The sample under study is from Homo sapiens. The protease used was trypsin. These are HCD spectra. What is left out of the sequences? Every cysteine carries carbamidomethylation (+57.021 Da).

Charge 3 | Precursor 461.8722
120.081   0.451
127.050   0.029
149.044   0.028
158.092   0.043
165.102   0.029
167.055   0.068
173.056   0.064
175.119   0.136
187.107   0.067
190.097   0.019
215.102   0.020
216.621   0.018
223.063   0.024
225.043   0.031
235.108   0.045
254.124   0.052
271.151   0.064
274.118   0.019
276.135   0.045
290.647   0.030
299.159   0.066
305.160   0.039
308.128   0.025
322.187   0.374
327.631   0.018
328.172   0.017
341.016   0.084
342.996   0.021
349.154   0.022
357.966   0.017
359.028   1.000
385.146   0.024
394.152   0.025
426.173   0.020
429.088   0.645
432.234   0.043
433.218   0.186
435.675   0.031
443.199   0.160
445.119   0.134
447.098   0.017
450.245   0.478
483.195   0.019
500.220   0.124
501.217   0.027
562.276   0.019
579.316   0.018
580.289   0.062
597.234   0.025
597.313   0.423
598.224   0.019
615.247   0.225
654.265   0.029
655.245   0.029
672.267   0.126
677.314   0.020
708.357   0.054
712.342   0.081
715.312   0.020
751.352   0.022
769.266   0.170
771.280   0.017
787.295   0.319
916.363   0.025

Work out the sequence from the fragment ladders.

Neutral precursor mass: 1382.595 Da, from m/z 461.8722 at charge 3+.

y series from the C-terminal end, starting value H2O + H+ (19.018):
y1 175.119: +156.101 = R
y2 322.187: +147.068 = F
y3 450.245: +128.058 = Q
y4 597.313: +147.068 = F
y5 712.342: +115.029 = D
Going from the last y ion to the whole peptide (MH+): 671.26 = a gap, not read here

From a start of one proton (1.007), the b ions read from the N-terminal end:
b2 271.151: +270.144 = maybe N + R; order not shown
b3 328.172: +57.021 = G
b4 443.199: +115.027 = D
b5 500.220: +57.021 = G
b6 615.247: +115.027 = D
b7 672.267: +57.020 = G
b8 787.295: +115.028 = D

Together the steps give [gap 270.144]GDGDGDFQFR, with each open stretch written as its mass.

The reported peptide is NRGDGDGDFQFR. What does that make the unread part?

NR weighs 270.144, for the gap of 270.144.
The peptide's calculated mass is 1382.596 Da.

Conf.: 99%
What each peak is:
immonium F 120.081
y1-NH3 158.092
int. GD 173.056
y1 175.119
b2-NH3 254.124
b2 271.151
int. FQ 276.135
y4-NH3^2 290.647
y4^2 299.159
y2-NH3 305.160
b6^2 308.128
y2 322.187
b7-H2O^2 327.631
b3 328.172
b8-H2O^2 385.146
b8^2 394.152
b4-NH3 426.173
y3-H2O 432.234
y3-NH3 433.218
b4 443.199
y3 450.245
b5-NH3 483.195
b5 500.220
y4-NH3 580.289
b6-H2O 597.234
y4 597.313
b6-NH3 598.224
b6 615.247
b7-NH3 655.245
b7 672.267
y5 712.342
y6-H2O 751.352
b8 787.295